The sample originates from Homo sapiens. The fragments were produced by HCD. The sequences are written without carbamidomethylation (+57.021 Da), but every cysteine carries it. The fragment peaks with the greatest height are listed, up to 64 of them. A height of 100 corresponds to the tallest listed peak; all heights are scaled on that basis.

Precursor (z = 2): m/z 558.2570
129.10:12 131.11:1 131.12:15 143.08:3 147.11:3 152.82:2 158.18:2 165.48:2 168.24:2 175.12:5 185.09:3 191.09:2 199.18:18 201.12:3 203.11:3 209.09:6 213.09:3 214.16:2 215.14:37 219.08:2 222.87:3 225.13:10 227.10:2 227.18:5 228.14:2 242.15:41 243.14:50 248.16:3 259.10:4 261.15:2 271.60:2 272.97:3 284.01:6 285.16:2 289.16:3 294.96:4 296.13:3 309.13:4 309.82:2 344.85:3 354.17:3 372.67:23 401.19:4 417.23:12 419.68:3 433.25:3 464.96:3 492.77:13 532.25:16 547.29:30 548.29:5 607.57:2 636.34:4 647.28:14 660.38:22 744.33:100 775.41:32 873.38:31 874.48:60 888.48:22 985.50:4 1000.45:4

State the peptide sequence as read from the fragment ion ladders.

The neutral mass of the precursor (m/z 558.2570, 2+) is 1114.499 Da.

y series | from C-terminus | start H2O + H+ (19.018):
y1 175.12: +156.10 = R
y2 289.16: +114.04 = N
y3 417.23: +128.07 = Q
y4 532.25: +115.02 = D
y5 647.28: +115.03 = D
y6 744.33: +97.05 = P
y7 873.38: +129.05 = E
Spacing between the final y ion and MH+: 242.13 = a gap (could be E + L/I, or K + N, in either order)

Sequence with mass gaps: <242.13>EPDDQNR.

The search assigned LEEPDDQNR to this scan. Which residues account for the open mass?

The gap of 242.13 is LE, calculated 242.127.
Peptide mass: 1114.489 Da (calculated).

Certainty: 99%
Peak labels:
175.12 → y1
185.09 → int PD-CO
209.09 → int EP-H2O
213.09 → int PD
215.14 → a2
225.13 → b2-H2O
227.10 → int EP
243.14 → b2
259.10 → int EE
289.16 → y2
354.17 → b3-H2O
372.67 → y6++
417.23 → y3
532.25 → y4
647.28 → y5
744.33 → y6
873.38 → y7